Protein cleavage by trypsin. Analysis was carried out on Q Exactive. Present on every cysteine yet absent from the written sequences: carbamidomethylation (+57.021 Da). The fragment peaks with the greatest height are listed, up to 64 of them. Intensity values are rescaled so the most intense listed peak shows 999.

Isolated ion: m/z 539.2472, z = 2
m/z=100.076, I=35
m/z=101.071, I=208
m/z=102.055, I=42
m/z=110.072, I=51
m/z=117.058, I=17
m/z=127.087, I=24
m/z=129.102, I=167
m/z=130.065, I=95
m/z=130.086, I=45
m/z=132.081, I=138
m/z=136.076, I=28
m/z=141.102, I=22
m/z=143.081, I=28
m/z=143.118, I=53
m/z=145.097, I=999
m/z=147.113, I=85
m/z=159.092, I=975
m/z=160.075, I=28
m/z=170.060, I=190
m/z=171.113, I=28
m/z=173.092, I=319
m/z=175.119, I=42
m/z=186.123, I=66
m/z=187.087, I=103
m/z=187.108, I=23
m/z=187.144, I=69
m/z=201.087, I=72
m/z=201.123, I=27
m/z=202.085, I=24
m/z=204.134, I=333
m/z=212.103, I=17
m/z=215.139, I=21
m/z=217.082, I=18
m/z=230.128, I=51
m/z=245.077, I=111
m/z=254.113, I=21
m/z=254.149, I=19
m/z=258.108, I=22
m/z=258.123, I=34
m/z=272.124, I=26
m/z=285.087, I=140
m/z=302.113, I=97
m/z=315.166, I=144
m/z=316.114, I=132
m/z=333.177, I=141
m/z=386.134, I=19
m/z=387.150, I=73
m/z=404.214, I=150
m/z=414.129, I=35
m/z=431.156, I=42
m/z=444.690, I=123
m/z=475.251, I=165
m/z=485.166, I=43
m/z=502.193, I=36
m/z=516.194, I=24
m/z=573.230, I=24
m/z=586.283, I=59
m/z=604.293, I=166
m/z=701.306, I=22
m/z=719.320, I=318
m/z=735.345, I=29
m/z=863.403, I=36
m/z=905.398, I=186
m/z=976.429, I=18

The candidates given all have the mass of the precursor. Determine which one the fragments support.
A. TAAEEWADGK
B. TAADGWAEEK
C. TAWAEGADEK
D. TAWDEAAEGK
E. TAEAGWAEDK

D, sequence TAWDEAAEGK. Match counts for b and y ions: 5 for A, 4 for B, 5 for C, 10 for D and 4 for E.

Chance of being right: 99%
Annotation: 147.113 [y1]; 204.134 [y2]; 333.177 [y3]; 404.214 [y4]; 475.251 [y5]; 604.293 [y6]; 719.320 [y7]; 905.398 [y8]; 976.429 [y9]; 173.092 [b2]; 129.102 [y1-H2O]; 130.086 [y1-NH3]; 186.123 [y2-H2O]; 187.108 [y2-NH3]; 315.166 [y3-H2O]; 586.283 [y6-H2O]; 701.306 [y7-H2O]; 444.690 [y8-NH3(2+)]; 145.097 [a2]; 143.081 [internal AA]; 201.087 [internal EA]; 217.082 [internal DE-CO]; 230.128 [internal AW-CO]; 245.077 [internal DE]; 254.113 [internal EAA-H2O]; 258.108 [internal AEG]; 258.123 [internal AW]; 272.124 [internal EAA]; 302.113 [internal WD]; 316.114 [internal DEA]; 387.150 [internal DEAA]; 431.156 [internal WDE]; 502.193 [internal AWDE]; 102.055 [immonium E]; 159.092 [immonium W]